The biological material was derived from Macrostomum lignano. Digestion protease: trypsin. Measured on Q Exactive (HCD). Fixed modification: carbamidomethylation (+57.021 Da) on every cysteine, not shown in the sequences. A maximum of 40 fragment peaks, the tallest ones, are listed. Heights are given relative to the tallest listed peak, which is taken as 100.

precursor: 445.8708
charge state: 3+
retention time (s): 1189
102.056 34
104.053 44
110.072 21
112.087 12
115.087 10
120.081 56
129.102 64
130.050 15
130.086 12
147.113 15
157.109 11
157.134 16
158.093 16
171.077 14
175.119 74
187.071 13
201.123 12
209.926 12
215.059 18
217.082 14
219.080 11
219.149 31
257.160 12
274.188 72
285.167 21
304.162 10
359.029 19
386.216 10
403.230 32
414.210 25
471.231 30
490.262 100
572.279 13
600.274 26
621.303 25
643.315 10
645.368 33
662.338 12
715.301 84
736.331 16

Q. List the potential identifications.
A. RQEGEDMSEVR (0.99)

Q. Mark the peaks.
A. 102.056 is E immonium, 104.053 is M immonium, 112.087 is R-17 immonium, 157.109 is y1-18, 158.093 is y1-17, 175.119 is y1, 187.071 is EG internal, 217.082 is SE internal, 219.080 is MS internal, 257.160 is y2-17, 274.188 is y2, 285.167 is b2, 386.216 is a3, 403.230 is y3, 414.210 is b3, 471.231 is b4, 490.262 is y4, 572.279 is a5, 600.274 is b5, 621.303 is y5, 715.301 is b6, 736.331 is y6

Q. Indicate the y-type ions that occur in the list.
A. y1, y2, y3, y4, y5 and y6.

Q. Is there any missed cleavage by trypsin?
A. 1 left uncut: after R1.

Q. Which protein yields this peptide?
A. SHSP domain-containing protein (BOX15_Mlig011207g2, A0A267EKQ7), residues 87 to 97; number of other genes with the same peptide: 1.